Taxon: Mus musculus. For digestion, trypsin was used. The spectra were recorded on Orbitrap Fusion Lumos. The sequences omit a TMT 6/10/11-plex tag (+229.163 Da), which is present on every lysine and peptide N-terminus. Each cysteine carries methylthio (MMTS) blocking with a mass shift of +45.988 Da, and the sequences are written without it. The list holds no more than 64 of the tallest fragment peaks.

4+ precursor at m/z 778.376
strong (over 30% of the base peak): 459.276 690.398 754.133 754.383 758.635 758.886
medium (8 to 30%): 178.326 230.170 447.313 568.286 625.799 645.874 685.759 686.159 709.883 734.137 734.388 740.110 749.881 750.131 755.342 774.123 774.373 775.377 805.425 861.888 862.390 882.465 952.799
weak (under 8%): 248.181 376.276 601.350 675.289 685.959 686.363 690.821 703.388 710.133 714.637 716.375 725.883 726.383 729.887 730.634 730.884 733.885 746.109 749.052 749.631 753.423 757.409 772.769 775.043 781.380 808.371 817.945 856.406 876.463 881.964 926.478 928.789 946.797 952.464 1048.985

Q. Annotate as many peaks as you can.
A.
mz,ion
690.398,y(5)
459.276,b(5)²⁺
447.313,y(2)
645.874,y(9)²⁺
230.170,intact tag
625.799,b(8)-H3PO4²⁺
862.390,b(12)-H3PO4²⁺ iso1
805.425,y(6)
774.123,precursor-NH3⁴⁺
861.888,b(12)-H3PO4²⁺
882.465,y(13)²⁺ iso1
774.373,precursor-NH3⁴⁺ iso1
568.286,b(7)-H3PO4²⁺
703.388,y(10)²⁺
881.964,y(13)²⁺
376.276,y(1)
876.463,y(7)
601.350,internal-DGKA

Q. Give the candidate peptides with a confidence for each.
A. KGTGDCS(+79.97)DEEVDGKADGADAK
Est. probability: 0.98
Other candidates: n/a

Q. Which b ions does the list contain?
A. b5.

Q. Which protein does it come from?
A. Myosin-9 (Myh9, Q8VDD5), residues 1937 to 1957.

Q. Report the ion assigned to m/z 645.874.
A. What appears at m/z 645.874 is y(9)²⁺, namely the last 9 residues (GKADGADAK), charge 2+.